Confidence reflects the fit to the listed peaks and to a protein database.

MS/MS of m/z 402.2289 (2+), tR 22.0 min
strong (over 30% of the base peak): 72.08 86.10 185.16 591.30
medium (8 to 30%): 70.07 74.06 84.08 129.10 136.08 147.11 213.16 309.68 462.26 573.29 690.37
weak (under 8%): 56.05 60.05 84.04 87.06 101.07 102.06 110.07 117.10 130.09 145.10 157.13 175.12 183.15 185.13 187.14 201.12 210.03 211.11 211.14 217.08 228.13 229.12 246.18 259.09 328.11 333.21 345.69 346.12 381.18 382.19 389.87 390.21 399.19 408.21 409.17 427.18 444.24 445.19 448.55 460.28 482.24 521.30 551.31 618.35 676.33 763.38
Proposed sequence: LVEESVK [99%]
Modifications: none
Monoisotopic mass: 802.4436 Da
Backbone bonds with an ion: 6 of 6
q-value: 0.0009
From protein: Kinesin-like protein KIF11 (KIF11, P52732)
Protein positions: 793-799
Precursor neutral mass: 802.443 Da
Residues whose order the peaks leave open: none
Fragment ions: imm S at 60.05; imm V at 72.08; imm E-H2O at 84.04; imm K-NH3 at 84.08; imm L/I at 86.10; imm E at 102.06; y1-H2O at 129.10; y1-NH3 at 130.09; y1 at 147.11; a2 at 185.16; int(VE-CO) at 201.12; int(VE-H2O) at 211.11; b2 at 213.16; int(ES) at 217.08; int(VE) at 229.12; y2 at 246.18; int(EE) at 259.09; int(EES-H2O) at 328.11; y3 at 333.21; y6++ at 345.69; int(EES) at 346.12; y4-H2O at 444.24; int(VEES) at 445.19; y4 at 462.26; y5-H2O at 573.29; y5 at 591.30; y6 at 690.37

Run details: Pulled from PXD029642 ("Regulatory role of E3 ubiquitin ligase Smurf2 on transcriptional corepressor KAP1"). Sampled organism(s): Homo sapiens. Sample conditions: strain: HEK293T; material: cells; genotype: FLAG-KAP1 overexpression. Proteins were proteolysed with trypsin. How were the spectra acquired? On Q Exactive, using HCD.